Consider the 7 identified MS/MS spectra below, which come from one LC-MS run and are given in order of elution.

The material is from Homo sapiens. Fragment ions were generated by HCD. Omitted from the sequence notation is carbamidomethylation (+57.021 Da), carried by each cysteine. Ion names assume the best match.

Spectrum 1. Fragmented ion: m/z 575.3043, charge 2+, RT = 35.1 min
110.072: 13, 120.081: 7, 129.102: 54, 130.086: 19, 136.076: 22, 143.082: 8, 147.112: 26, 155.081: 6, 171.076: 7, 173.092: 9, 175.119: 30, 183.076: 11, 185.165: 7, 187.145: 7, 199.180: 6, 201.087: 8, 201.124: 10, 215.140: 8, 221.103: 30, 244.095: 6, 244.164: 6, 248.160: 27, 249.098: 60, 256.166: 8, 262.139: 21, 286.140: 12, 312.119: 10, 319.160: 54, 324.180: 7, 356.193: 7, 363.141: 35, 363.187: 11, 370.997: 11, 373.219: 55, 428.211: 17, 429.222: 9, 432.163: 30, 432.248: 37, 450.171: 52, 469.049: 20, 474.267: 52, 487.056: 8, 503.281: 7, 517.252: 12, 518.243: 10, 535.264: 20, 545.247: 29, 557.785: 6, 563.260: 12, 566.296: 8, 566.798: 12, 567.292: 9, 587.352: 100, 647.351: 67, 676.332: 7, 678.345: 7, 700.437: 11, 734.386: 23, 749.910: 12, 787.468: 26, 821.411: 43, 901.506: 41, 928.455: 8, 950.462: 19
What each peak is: 175.119 y1; 373.219 y3; 474.267 y4; 587.352 y5; 700.437 y6; 787.468 y7; 901.506 y8; 249.098 b2; 363.141 b3; 450.171 b4; 563.260 b5; 356.193 y3-NH3; 432.163 b4-H2O; 545.247 b5-H2O; 221.103 a2; 535.264 a5; 566.296 prec-H2O^2; 187.145 LT-CO internal; 201.124 SI internal; 215.140 LT internal; 110.072 imm. H
Proposed sequence: [Gln->pyro-Glu]-QHNSILTPTR
Certainty: very strong
Competing matches: -
Chemical formula: C49H80N16O16
Precursor mass error: +0.2 ppm
Source protein: Ubiquitin-associated protein 1 (UBAP1, Q9NZ09)

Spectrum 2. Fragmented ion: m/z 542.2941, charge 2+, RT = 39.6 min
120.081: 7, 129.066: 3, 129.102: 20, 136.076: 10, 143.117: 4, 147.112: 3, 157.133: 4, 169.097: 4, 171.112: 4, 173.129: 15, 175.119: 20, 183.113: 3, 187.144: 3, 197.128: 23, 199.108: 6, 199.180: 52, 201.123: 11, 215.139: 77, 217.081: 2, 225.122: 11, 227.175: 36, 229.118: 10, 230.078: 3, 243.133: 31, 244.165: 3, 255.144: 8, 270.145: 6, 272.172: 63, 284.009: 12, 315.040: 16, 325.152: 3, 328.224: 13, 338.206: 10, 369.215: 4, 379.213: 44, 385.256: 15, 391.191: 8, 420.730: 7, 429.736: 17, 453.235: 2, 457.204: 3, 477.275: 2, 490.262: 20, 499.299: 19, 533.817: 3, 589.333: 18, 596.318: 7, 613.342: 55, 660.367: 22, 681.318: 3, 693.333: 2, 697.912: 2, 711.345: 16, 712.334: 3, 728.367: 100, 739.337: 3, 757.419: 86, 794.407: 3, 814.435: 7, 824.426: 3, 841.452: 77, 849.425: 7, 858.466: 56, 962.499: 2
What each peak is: 175.119 y1; 272.172 y2; 385.256 y3; 499.299 y4; 613.342 y5; 728.367 y6; 841.452 y7; 243.133 b2; 255.144 y2-NH3; 596.318 y5-NH3; 711.345 y6-NH3; 824.426 y7-NH3; 225.122 b2-H2O; 338.206 b3-H2O; 453.235 b4-H2O; 681.318 b6-H2O; 794.407 b7-H2O; 215.139 a2; 328.224 a3; 199.180 LL-CO internal; 201.123 LD-CO internal; 227.175 LL internal; 229.118 LD internal; 230.078 DN internal; 457.204 LDNN internal
Proposed sequence: Q[Deamidated]LLDNNLPR
Certainty: very strong
Competing matches: -
Chemical formula: C46H78N14O16
Precursor mass error: +1.5 ppm
Source protein: Ubiquitin-associated protein 1 (UBAP1, Q9NZ09)

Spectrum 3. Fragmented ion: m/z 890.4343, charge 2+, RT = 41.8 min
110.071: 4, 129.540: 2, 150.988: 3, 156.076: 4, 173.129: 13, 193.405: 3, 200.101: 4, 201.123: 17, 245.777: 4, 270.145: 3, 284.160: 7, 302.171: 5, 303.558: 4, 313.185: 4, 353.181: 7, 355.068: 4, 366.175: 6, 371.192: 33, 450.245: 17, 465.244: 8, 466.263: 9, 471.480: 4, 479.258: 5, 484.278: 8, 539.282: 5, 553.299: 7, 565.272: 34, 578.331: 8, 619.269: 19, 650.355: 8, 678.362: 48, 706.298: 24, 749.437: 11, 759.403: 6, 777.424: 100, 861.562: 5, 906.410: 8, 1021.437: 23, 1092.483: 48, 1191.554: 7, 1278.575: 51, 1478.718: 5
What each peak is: 156.076 y1; 619.269 y6; 706.298 y7; 906.410 y9; 1021.437 y10; 1092.483 y11; 1191.554 y12; 1278.575 y13; 1478.718 y15; 201.123 b2; 302.171 b3; 284.160 b3-H2O; 371.192 b4-H2O; 484.278 b5-H2O; 173.129 a2; 110.071 imm. H
Proposed sequence: SITSLSVADTVSSSTTSH
Certainty: very strong
Competing matches: -
Chemical formula: C72H122N20O32
Precursor mass error: +0.4 ppm
Source protein: Vacuolar protein sorting-associated protein 37A (VPS37A, Q8NEZ2)

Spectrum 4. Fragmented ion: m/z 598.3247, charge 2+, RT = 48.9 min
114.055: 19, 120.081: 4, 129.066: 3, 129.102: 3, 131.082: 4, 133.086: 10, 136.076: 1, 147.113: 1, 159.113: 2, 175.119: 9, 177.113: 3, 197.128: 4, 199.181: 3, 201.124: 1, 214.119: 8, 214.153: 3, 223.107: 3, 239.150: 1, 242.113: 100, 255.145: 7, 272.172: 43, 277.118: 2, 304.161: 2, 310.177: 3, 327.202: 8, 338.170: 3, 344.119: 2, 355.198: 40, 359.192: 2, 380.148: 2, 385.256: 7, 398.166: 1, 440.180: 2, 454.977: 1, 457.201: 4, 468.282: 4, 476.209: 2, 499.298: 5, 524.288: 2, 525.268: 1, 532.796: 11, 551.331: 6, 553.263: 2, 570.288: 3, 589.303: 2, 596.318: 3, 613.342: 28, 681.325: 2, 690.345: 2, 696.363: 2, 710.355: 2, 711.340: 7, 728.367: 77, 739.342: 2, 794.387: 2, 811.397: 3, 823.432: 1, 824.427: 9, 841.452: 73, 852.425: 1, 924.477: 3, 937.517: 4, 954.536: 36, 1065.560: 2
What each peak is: 175.119 y1; 272.172 y2; 385.256 y3; 499.298 y4; 613.342 y5; 728.367 y6; 841.452 y7; 954.536 y8; 114.055 b1; 242.113 b2; 355.198 b3; 468.282 b4; 811.397 b7; 924.477 b8; 255.145 y2-NH3; 596.318 y5-NH3; 710.355 y6-H2O; 711.340 y6-NH3; 824.427 y7-NH3; 937.517 y8-NH3; 1065.560 y9-NH3; 532.796 y9-H2O^2; 338.170 b3-NH3; 214.119 a2; 327.202 a3; 344.119 DNN internal; 457.201 LDNN internal
Proposed sequence: [Acetyl]-AQLLDNNLPR
Certainty: very strong
Competing matches: -
Chemical formula: C51H86N16O17
Precursor mass error: -0.7 ppm
Source protein: Ubiquitin-associated protein 1 (UBAP1, Q9NZ09)

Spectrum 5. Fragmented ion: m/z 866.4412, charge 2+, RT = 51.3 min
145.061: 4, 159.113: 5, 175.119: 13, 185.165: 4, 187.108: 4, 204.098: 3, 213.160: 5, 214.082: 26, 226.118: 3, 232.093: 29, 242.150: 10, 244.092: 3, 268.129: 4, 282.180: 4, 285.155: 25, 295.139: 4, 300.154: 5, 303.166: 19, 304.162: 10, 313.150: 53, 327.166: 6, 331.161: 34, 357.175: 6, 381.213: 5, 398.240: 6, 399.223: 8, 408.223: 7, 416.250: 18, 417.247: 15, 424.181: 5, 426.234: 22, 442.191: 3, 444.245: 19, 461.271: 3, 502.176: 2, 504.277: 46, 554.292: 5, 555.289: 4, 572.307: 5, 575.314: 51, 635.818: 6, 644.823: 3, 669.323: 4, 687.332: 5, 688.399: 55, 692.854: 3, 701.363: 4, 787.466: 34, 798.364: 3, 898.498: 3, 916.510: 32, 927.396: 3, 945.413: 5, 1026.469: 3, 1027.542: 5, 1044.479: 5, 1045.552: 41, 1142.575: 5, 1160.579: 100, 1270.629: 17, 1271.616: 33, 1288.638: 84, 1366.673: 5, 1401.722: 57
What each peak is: 175.119 y1; 304.162 y2; 417.247 y3; 504.277 y4; 575.314 y5; 688.399 y6; 787.466 y7; 916.510 y8; 1045.552 y9; 1160.579 y10; 1288.638 y11; 644.823 y11^2; 1401.722 y12; 701.363 y12^2; 145.061 b2; 232.093 b3; 331.161 b4; 444.245 b5; 572.307 b6; 687.332 b7; 945.413 b9; 1044.479 b10; 898.498 y8-H2O; 1027.542 y9-H2O; 1142.575 y10-H2O; 1270.629 y11-H2O; 1271.616 y11-NH3; 635.818 y11-H2O^2; 692.854 y12-NH3^2; 214.082 b3-H2O; 313.150 b4-H2O; 426.234 b5-H2O; 554.292 b6-H2O; 669.323 b7-H2O; 798.364 b8-H2O; 1026.469 b10-H2O; 204.098 a3; 303.166 a4; 416.250 a5; 159.113 SV-CO internal; 185.165 VL-CO internal; 187.108 SV internal; 213.160 VL internal; 242.150 LQ internal; 244.092 QD internal; 357.175 LQD internal; 502.176 QDEE internal
Proposed sequence: SGSVLQDEEVLASLER
Certainty: very strong
Competing matches: -
Chemical formula: C72H122N20O29
Precursor mass error: -0.5 ppm
Source protein: Ubiquitin-associated protein 1 (UBAP1, Q9NZ09)

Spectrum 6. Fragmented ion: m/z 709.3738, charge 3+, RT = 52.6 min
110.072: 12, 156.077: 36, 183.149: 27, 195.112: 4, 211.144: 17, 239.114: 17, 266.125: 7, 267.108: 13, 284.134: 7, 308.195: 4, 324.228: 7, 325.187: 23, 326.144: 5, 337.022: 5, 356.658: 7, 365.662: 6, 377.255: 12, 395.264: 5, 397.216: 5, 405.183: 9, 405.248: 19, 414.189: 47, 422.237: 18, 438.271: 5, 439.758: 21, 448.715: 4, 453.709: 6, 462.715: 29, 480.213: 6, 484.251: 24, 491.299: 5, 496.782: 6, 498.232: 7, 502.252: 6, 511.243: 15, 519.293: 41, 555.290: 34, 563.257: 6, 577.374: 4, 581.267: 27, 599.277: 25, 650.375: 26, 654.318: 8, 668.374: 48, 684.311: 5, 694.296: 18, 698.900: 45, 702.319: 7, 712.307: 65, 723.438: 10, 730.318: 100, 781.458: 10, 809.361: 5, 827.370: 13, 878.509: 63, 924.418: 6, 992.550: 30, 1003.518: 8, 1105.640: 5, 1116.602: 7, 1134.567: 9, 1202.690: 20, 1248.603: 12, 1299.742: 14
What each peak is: 156.077 y1; 284.134 y2; 397.216 y3; 484.251 y4; 555.290 y5; 668.374 y6; 781.458 y7; 878.509 y8; 439.758 y8^2; 992.550 y9; 496.782 y9^2; 1105.640 y10; 1202.690 y11; 1299.742 y12; 650.375 y12^2; 698.900 y13^2; 239.114 b2; 326.144 b3; 498.232 b5; 599.277 b6; 730.318 b7; 365.662 b7^2; 827.370 b8; 414.189 b8^2; 924.418 b9; 462.715 b9^2; 511.243 b10^2; 1134.567 b11; 1248.603 b12; 266.125 y2-H2O; 267.108 y2-NH3; 581.267 b6-H2O; 712.307 b7-H2O; 356.658 b7-H2O^2; 809.361 b8-H2O; 405.183 b8-H2O^2; 453.709 b9-H2O^2; 702.319 a7; 183.149 PI-CO internal; 195.112 PP internal; 211.144 PI internal; 308.195 PPI internal; 324.228 PIL internal; 325.187 PIN internal; 395.264 PILA internal; 405.248 PPPI internal; 422.237 PPIN internal; 438.271 INPI internal; 519.293 PPPIN internal; 110.072 imm. H
Proposed sequence: THSTATMPPPINPILASLQH
Certainty: very strong
Competing matches: -
Chemical formula: C94H152N26O28S
Precursor mass error: +0.3 ppm
Source protein: Ubiquitin-associated protein 1 (UBAP1, Q9NZ09)

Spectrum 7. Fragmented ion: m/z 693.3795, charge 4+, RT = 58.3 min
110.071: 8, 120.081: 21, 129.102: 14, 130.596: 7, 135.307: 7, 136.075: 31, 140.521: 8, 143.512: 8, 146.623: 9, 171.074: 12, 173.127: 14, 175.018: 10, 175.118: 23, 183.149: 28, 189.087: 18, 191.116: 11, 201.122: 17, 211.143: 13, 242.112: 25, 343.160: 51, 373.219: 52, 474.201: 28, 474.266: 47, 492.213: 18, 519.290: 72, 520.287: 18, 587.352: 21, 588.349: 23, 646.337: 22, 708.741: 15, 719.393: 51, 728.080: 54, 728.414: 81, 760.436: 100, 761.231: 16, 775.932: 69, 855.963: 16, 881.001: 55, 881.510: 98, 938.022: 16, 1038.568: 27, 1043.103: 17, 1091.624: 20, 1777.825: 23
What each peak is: 175.118 y1; 373.219 y3; 474.266 y4; 587.352 y5; 1038.568 y9; 719.393 y13^2; 775.932 y14^2; 881.001 y16^2; 938.022 y17^2; 1043.103 y19^2; 1091.624 y20^2; 728.080 y20^3; 760.436 y21^3; 189.087 b2; 492.213 b5; 171.074 b2-H2O; 242.112 b3-H2O; 343.160 b4-H2O; 474.201 b5-H2O; 173.127 SL-CO internal; 183.149 PI-CO internal; 201.122 SL internal; 211.143 PI internal; 519.290 PPPIN internal; 110.071 imm. H; 728.414 y20^3 M+1; 881.510 y16^2 M+1
Proposed sequence: STATMPPPINPILASLQHNSILTPTR
Certainty: very strong
Competing matches: -
Chemical formula: C122H204N34O37S
Precursor mass error: +1.5 ppm
Source protein: Ubiquitin-associated protein 1 (UBAP1, Q9NZ09)